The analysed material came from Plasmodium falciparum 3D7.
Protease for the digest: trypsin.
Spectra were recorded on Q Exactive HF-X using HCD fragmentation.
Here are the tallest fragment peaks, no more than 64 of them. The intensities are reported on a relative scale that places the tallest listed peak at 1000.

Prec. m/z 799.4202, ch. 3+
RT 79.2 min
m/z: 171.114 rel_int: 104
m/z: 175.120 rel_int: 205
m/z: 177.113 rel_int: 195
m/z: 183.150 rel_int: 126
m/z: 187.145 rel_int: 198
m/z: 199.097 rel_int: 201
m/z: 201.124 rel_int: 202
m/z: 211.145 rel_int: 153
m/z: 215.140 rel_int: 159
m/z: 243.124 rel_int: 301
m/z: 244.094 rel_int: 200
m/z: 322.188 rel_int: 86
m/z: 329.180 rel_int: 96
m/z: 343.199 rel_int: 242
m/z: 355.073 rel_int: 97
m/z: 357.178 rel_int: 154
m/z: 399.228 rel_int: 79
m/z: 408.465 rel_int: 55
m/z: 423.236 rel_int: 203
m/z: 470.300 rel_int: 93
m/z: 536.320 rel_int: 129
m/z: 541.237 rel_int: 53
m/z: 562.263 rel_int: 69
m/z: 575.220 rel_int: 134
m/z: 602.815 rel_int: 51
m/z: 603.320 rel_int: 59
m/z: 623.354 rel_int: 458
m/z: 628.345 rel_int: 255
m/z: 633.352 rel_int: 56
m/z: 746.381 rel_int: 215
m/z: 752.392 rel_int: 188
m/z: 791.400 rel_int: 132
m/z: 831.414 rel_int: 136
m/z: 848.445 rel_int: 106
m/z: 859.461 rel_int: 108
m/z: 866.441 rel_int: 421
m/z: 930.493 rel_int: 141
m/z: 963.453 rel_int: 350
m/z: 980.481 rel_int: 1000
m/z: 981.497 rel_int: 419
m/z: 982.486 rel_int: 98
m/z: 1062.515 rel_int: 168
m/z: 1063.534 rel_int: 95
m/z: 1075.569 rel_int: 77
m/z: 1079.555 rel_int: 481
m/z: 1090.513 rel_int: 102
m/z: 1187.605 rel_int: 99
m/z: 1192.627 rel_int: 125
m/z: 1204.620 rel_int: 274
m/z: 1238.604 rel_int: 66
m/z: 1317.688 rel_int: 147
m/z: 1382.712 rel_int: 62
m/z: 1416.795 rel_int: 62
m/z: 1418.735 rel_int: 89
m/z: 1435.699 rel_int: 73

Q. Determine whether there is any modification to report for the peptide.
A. None.

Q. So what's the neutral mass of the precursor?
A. It comes to 2395.239 Da, via (m/z − 1.00728) × 3.

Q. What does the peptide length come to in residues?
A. 20 residues.

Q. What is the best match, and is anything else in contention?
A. VKELYNTLNELVNNESITFR (very high, 99%)

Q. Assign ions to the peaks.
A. 175.12 y1; 187.15 int(TL-CO); 201.12 int(SI); 211.15 b2-NH3; 215.14 int(TL); 244.09 int(NE); 322.19 y2; 329.18 int(NTL); 357.18 int(LNE); 423.24 y3; 470.30 b4; 536.32 y4; 602.82 b10^2; 603.32 b10^2 iso1; 623.35 y5; 633.35 b5; 752.39 y6; 831.41 b7-NH3; 848.45 b7; 866.44 y7; 963.45 y8-NH3; 980.48 y8; 1062.52 y9-NH3; 1075.57 b9; 1079.56 y9; 1187.61 b10-NH3; 1192.63 y10; 1204.62 b10; 1317.69 b11; 1416.80 b12; 1435.70 y12